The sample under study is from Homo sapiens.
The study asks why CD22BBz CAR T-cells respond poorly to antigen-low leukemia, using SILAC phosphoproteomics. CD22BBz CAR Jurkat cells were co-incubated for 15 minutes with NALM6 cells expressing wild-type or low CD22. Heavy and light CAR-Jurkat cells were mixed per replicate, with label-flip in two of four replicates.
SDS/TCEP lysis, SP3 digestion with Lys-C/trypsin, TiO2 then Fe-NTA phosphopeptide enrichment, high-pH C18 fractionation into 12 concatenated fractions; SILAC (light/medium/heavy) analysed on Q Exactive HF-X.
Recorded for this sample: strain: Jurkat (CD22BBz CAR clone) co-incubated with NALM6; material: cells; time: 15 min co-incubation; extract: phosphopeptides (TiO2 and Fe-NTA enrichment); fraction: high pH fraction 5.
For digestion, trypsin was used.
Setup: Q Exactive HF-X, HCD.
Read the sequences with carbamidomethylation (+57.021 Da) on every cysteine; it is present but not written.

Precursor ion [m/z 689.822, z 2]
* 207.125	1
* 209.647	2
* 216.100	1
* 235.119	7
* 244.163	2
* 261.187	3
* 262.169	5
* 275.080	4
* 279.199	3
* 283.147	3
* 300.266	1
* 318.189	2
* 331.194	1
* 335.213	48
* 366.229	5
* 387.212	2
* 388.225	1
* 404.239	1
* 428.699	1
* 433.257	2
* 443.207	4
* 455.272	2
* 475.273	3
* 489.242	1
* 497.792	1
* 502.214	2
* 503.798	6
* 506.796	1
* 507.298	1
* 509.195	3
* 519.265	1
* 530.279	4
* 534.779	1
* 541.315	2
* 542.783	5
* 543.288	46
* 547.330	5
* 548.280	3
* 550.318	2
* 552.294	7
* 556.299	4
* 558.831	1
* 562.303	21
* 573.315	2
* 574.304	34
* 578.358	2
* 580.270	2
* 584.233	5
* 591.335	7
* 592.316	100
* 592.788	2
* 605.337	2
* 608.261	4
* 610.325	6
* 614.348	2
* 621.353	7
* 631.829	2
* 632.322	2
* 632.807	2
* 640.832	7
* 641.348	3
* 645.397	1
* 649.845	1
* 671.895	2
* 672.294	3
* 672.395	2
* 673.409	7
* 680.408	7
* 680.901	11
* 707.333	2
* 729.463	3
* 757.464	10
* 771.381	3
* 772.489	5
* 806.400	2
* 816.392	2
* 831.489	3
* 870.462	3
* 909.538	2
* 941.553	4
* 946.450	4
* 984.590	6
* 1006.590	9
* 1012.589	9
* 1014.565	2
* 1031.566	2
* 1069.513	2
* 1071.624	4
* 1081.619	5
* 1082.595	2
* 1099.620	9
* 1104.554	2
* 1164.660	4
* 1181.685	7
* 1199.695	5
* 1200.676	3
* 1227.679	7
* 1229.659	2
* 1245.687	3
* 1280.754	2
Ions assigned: 335.21 is y3; 771.38 is y7; 870.46 is y8; 1104.55 is y10; 632.81 is y11(2+); 275.08 is b2; 509.20 is b4; 608.26 is b5; 707.33 is b6; 806.40 is b7; 318.19 is y3-NH3; 475.27 is y5-H3PO4; 673.41 is y7-H3PO4; 772.49 is y8-H3PO4; 909.54 is y9-H3PO4; 455.27 is y9-H3PO4(2+); 1006.59 is y10-H3PO4; 503.80 is y10-H3PO4(2+); 946.45 is b9-H3PO4; 580.27 is a5; 640.83 is p-H3PO4(2+); 433.26 is internal PHVV
Candidate: NCPHVVVGT(+79.97)PGR(+6.02)
Probability correct: 99%
Monoisotopic mass: 1377.6320 Da
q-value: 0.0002
From protein: ATP-dependent RNA helicase DDX39A (DDX39A, O00148)
Location: 163-174
Species: Homo sapiens
Neutral mass: 1377.629 Da
Stretches of unproven order: P3-H4, G8-T9, P10-R12